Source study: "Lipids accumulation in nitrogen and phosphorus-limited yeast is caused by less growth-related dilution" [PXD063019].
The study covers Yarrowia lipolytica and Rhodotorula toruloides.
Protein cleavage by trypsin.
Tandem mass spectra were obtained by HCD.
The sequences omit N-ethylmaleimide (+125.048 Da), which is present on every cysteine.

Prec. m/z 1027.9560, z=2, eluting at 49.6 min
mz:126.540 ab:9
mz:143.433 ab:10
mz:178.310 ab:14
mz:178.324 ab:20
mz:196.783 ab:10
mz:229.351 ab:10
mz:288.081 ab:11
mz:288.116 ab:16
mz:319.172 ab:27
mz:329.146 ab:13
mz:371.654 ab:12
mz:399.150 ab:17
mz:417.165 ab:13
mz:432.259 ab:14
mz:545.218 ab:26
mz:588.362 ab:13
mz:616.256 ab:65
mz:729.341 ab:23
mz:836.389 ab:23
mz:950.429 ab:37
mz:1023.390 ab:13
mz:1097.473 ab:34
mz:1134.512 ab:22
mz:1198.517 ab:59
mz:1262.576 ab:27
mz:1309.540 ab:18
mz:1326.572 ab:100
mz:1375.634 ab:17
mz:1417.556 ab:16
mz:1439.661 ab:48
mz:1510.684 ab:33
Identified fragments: 319.172 [y3 +GSR], 432.259 [y4 +L], 836.389 [y7 +GEW(+31.99)], 950.429 [y8 +N], 1097.473 [y9 +M(+15.99)], 1198.517 [y10 +T], 1326.572 [y11 +Q], 1439.661 [y12 +I], 1510.684 [y13 +A], 288.116 [b3 +TDA], 417.165 [b4 +E], 545.218 [b5 +Q], 616.256 [b6 +A], 729.341 [b7 +I], 1134.512 [y10-CH4SO], 1262.576 [y11-CH4SO], 1309.540 [y11-NH3], 399.150 [b4-H2O], 329.146 [AEQ internal]
Proposed sequence: TDAEQAIQTM(+15.99)NGEW(+31.99)LGSR 0.85
Modifications: oxidation on M10 and dioxidation on W14; Chemical formula: C83H131N25O34S; Monoisotopic mass: 2053.9011 Da; Share of listed intensity explained: 80%; Bond coverage: 11 of 17; Measured neutral mass: 2053.897 Da